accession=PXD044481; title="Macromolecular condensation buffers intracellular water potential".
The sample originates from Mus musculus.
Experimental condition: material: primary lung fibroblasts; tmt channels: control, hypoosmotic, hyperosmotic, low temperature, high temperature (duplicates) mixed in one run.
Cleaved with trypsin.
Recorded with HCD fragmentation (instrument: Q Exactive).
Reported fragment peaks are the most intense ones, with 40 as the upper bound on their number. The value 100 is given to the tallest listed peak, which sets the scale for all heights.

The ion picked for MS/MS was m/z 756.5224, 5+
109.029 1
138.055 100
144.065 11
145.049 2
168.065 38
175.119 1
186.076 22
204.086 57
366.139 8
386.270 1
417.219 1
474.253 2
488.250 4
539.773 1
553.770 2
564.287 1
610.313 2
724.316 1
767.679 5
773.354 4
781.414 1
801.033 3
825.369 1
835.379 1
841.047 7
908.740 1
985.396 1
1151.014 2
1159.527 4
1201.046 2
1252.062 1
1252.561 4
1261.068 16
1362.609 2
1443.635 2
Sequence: [TMT6plex]-RHEEGHMLN[Glycan:HexNAc4Hex4]C[Carbamidomethyl]TC[Carbamidomethyl]FGQGR
How sure: 90%
Mods: a TMT 6/10/11-plex tag on the N-terminus, an N-glycan of composition HexNAc4Hex4 on N9, carbamidomethylation on C10 and carbamidomethylation on C12 | Molecular formula: C147[13C]4H241N36[15N]O69S3 | Theoretical neutral mass: 3777.5754 Da | Precursor error: +0.1 ppm | Matched intensity: 92% | Bonds covered: 11 of 16 | Organism: Mus musculus | Measured neutral mass: 3777.576 Da
Peak identities: 175.119 = y1; 417.219 = y4; 564.287 = y5; 724.316 = y6; 825.369 = y7; 985.396 = y8; 386.270 = b1; 781.414 = b4; 488.250 = b6²⁺; 553.770 = b7²⁺; 610.313 = b8²⁺; 138.055 = ox HexNAc fragment; 144.065 = ox HexNAc fragment; 168.065 = ox HexNAc-2H2O; 186.076 = ox HexNAc-H2O; 204.086 = ox HexNAc; 366.139 = ox HexHexNAc; 773.354 = Y0³⁺; 841.047 = Y1³⁺; 908.740 = Y2³⁺; 1159.527 = Y0²⁺; 1261.068 = Y1²⁺; 1362.609 = Y2²⁺; 1443.635 = Y3²⁺